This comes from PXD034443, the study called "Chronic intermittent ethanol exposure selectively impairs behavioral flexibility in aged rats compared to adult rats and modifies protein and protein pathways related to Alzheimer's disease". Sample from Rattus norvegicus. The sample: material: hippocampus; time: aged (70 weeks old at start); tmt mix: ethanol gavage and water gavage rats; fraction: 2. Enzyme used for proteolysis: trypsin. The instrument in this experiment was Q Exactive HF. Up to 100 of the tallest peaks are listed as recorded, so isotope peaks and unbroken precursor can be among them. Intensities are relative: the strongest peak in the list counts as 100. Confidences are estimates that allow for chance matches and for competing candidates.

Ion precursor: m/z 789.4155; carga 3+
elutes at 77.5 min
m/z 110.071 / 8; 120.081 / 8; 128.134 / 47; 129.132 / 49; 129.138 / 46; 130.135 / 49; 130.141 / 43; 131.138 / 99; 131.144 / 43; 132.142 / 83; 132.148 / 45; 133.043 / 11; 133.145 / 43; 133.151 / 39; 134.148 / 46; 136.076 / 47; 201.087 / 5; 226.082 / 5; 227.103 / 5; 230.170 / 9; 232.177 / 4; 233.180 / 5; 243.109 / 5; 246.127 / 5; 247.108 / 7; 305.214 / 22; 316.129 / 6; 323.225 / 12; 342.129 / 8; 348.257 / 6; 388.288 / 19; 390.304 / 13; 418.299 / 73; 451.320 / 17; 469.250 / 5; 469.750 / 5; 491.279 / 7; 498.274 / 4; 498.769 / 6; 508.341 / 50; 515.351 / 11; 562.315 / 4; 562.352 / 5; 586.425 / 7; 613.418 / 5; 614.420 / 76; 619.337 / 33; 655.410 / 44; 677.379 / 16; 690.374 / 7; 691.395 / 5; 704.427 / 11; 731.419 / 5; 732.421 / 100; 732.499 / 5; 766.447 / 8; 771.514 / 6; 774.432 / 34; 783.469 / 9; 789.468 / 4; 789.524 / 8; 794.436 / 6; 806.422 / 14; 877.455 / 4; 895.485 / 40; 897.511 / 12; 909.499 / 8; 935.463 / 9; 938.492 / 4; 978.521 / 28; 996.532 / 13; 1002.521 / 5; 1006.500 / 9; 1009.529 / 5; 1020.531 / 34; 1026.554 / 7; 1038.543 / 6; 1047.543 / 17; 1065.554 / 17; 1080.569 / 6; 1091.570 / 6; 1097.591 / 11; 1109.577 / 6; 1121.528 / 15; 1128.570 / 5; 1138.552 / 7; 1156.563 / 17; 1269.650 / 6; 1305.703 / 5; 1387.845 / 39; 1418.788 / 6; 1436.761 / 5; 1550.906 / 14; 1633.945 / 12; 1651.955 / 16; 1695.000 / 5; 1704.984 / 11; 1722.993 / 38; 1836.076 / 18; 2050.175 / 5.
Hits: {"[TMTpro]-ADAGIYTC[Carbamidomethyl]IAENQFGK[TMTpro]": "99%"}
Mods: a TMTpro tag on the N-terminus, carbamidomethylation on C8 and a TMTpro tag on K16
Elemental formula: C92[13C]14H166N22[15N]4O32S
Calculated monoisotopic mass: 2365.2233 Da
Precursor mass error: +0.6 ppm
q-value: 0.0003
Peak labels:
- imm. F, 120.08
- tag reporter, 128.13
- tag reporter, 129.13
- tag reporter, 129.14
- tag reporter, 130.14
- tag reporter, 130.14
- tag reporter, 131.14
- tag reporter, 131.14
- tag reporter, 132.14
- tag reporter, 132.15
- imm. C(cam), 133.04
- tag reporter, 133.15
- tag reporter, 133.15
- tag reporter, 134.15
- imm. Y, 136.08
- cleaved tag, 305.21
- a(1), 348.26
- y(1), 451.32
- b(2), 491.28
- y(2), 508.34
- b(3), 562.32
- b(4), 619.34
- y(3), 655.41
- a(5), 704.43
- b(5), 732.42
- y(4)-NH3, 766.45
- y(4), 783.47
- b(6), 895.49
- y(5), 897.51
- y(14)(2+), 938.49
- b(7)-H2O, 978.52
- b(7), 996.53
- y(6)-NH3, 1009.53
- y(6), 1026.55
- y(7)-NH3, 1080.57
- y(7), 1097.59
- a(8), 1128.57
- b(8)-H2O, 1138.55
- b(8), 1156.56
- b(9), 1269.65